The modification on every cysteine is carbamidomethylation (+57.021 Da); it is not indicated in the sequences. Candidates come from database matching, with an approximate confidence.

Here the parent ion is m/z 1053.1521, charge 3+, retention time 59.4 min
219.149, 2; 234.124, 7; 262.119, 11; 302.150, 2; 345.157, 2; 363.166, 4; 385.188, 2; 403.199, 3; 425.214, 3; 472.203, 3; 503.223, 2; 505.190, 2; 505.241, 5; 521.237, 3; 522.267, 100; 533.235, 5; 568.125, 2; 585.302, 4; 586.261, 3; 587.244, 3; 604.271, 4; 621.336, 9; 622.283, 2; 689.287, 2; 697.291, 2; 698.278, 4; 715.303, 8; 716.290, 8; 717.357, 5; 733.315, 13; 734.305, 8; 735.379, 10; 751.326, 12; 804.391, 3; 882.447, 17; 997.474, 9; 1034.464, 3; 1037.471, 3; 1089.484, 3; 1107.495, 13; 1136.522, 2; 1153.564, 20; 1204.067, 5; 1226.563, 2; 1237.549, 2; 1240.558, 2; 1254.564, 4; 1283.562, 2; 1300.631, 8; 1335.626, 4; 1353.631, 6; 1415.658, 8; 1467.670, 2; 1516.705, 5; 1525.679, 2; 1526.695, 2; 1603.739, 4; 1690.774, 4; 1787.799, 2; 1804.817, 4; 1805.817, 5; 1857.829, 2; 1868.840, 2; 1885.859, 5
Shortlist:
1) NFTGTTEPGFTSINSSTDFVGDFNVPSYR, probability 99%
Modifications: none; Calculated mass: 3156.4312 Da; Error: +1.0 ppm; Backbone bonds with an ion: 19 of 28; Protein match: Photosystem II extrinsic protein O (psbO, P10549); Position in protein: 153-181; Observed mass: 3156.434 Da
Interpreted peaks:
- y3, 425.214
- y4, 522.267
- y5, 621.336
- y6, 735.379
- y7, 882.447
- y8, 997.474
- y10, 1153.564
- y11, 1300.631
- y12, 1415.658
- y13, 1516.705
- y14, 1603.739
- y15, 1690.774
- y16, 1804.817
- y22++, 1204.067
- b2, 262.119
- b3, 363.166
- b5, 521.237
- b6, 622.283
- b7, 751.326
- b12, 1240.558
- b13, 1353.631
- b14, 1467.670
- b18, 1857.829
- y4-NH3, 505.241
- y9-NH3, 1037.471
- y16-NH3, 1787.799
- b3-H2O, 345.157
- b5-H2O, 503.223
- b6-H2O, 604.271
- b7-H2O, 733.315
- b7-NH3, 734.305
- b10-H2O, 1034.464
- b13-H2O, 1335.626
- a2, 234.124
- PGF internal, 302.150
- PGFT internal, 403.199
- y16 iso1, 1805.817

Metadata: The sample material stems from Synechocystis sp. PCC 6803 substr. GT-I. Digestion protease: trypsin. Acquisition details: instrument Q Exactive HF, fragmentation HCD.